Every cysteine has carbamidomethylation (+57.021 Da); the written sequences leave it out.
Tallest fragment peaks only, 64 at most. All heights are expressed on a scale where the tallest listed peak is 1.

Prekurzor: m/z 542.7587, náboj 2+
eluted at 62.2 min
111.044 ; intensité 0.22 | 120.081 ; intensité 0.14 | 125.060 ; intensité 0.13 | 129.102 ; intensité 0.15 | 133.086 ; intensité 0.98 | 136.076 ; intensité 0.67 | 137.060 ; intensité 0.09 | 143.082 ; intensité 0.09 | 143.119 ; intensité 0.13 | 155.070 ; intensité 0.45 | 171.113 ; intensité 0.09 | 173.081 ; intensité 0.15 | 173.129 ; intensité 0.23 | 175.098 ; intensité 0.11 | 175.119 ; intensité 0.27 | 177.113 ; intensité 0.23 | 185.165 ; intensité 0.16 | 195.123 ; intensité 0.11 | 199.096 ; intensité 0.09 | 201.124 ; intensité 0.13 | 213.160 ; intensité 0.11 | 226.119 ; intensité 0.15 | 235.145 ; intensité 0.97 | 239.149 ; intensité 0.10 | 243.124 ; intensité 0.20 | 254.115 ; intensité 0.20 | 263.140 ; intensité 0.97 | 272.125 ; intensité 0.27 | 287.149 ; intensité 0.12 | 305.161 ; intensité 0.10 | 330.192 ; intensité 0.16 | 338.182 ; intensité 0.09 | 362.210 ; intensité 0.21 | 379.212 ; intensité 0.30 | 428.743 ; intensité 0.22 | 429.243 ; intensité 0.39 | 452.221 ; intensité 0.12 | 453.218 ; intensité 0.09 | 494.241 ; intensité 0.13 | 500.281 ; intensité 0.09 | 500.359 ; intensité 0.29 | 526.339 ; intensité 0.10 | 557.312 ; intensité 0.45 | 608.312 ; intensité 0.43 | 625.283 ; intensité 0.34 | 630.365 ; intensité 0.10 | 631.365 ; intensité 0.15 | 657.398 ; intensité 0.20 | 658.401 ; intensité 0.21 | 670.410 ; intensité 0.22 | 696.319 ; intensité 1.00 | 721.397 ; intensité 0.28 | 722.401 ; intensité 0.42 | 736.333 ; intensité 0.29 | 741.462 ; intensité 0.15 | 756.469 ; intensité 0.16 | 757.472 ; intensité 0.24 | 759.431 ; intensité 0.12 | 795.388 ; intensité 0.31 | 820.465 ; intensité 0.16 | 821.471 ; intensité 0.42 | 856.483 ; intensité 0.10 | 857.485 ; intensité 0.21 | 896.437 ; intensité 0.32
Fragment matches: 175.119 is y1; 379.212 is y3; 494.241 is y4; 625.283 is y5; 696.319 is y6; 795.388 is y7; 896.437 is y8; 272.125 is b3-H2O; 120.081 is F immonium
Ranking:
1. STTVAMDFGR (almost certain)
Calculated monoisotopic mass: 1083.5019 Da; Precursor mass error: +0.9 ppm; Matched intensity: 19%; Backbone bonds with an ion: 7 of 9; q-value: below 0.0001; Species: Mycobacterium tuberculosis; Residues whose order the peaks leave open: S1-T2, F8-G9
Probable co-eluting peptide: VYVIGVGM(ox)TK (2+, m/z 541.80): 263.140 is b2; 362.210 is b3; 452.221 is y4; 608.312 is y6; 721.397 is y7; 820.465 is y8

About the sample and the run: The sample was obtained from Mycobacterium tuberculosis H37Rv. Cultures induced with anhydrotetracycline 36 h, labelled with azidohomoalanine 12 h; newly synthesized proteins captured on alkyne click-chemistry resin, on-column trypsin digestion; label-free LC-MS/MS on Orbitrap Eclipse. Proteolysis was carried out with trypsin. MS used: Orbitrap Eclipse.